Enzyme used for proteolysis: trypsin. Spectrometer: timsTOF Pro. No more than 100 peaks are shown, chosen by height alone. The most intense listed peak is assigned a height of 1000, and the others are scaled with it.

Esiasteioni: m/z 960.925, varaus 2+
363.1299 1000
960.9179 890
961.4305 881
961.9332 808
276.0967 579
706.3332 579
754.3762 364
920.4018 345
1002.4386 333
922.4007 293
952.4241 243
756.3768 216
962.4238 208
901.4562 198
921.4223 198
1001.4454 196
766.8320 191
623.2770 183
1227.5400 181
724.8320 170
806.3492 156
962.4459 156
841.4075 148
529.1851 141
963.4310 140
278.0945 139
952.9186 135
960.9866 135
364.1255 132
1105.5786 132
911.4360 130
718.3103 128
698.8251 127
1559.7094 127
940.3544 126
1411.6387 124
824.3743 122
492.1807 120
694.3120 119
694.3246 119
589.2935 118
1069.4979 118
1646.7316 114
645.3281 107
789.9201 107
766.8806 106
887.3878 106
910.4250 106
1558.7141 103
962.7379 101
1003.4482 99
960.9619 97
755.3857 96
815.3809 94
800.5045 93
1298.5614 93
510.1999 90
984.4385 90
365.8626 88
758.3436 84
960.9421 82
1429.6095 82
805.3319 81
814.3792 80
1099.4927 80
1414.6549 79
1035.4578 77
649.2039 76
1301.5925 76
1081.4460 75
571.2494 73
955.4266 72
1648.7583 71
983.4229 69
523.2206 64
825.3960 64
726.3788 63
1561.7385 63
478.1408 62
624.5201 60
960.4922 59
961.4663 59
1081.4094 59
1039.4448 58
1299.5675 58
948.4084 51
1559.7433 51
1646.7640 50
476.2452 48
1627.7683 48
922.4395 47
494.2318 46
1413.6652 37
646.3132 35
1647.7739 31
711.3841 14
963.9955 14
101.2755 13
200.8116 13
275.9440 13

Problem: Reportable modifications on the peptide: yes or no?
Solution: Yes. To report: carbamidomethylation on C8 and carbamidomethylation on C16.

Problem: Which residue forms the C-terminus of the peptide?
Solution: Cysteine (C).

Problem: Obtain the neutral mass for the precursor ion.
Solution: It is 1919.835 Da, since (m/z − 1.00728) × 2 gives that value.

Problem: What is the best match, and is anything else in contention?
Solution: LHDQLFSC(cam)PEALFSPC(cam)
Confidence: 0.99
Other candidates: none

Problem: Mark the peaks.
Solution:
y2 276.0967
y3 363.1299
y4 510.1999
y5 623.2770
y6 694.3246
y8 920.4018
b4 494.2318
b6 754.3762
b7 841.4075
b8 1001.4454
b10 1227.5400
b11 1298.5614
b12 1411.6387
b12++ 706.3332
b13 1558.7141
y4-H2O 492.1807
y7-H2O 805.3319
b5-H2O 589.2935
b7-NH3 824.3743
b8-H2O 983.4229
b8-NH3 984.4385
b9-NH3 1081.4460
b14-H2O 1627.7683
b14-H2O++ 814.3792
p-NH3++ 952.4241
p++ 960.9179
QLFS internal 476.2452
b6 isotope 755.3857
p-NH3++ isotope 952.9186
b11 isotope 1299.5675
b13 isotope 1559.7094

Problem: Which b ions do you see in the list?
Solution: b4, b6, b7, b8, b10, b11, b12 and b13.